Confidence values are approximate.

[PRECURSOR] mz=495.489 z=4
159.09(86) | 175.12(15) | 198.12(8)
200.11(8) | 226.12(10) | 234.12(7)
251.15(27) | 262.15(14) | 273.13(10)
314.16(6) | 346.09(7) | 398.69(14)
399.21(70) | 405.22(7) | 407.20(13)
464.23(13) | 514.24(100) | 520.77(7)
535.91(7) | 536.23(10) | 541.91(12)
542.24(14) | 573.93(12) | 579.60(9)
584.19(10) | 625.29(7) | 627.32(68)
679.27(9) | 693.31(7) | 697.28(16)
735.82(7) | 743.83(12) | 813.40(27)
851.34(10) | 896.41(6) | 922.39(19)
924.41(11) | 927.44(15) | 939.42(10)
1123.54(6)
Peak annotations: 175.12 is y(1), 262.15 is y(2), 399.21 is y(3), 200.11 is y(3)²⁺, 514.24 is y(4), 627.32 is y(5), 314.16 is y(5)²⁺, 813.40 is y(6), 407.20 is y(6)²⁺, 927.44 is y(7), 464.23 is y(7)²⁺, 520.77 is y(8)²⁺, 693.31 is y(11)²⁺, 743.83 is y(12)²⁺, 541.91 is y(13)³⁺, 579.60 is y(14)³⁺, 939.42 is b(8), 398.69 is y(6)-NH3²⁺, 226.12 is b(2)-NH3, 922.39 is b(8)-NH3, 251.15 is internal-LH, 346.09 is internal-DDD, 159.09 is W immonium, 542.24 is y(13)³⁺ iso1
Best match: [+43.0058]-AKLHTDDDLNWLDHSR (prob. 0.99)
Mods: carbamylation on the N-terminus; Calculated mass: 1977.9293 Da; Share of listed intensity explained: 81%; Bond coverage: 12 of 15; Protein match: Talin-2 (TLN2, Q9Y4G6); Residues: 165-180; Stretches of unproven order: A1-K2

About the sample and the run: The biological source of the sample is Homo sapiens. Sample details: strain: LoVo. Proteolysis was carried out with trypsin. Fragmentation: HCD.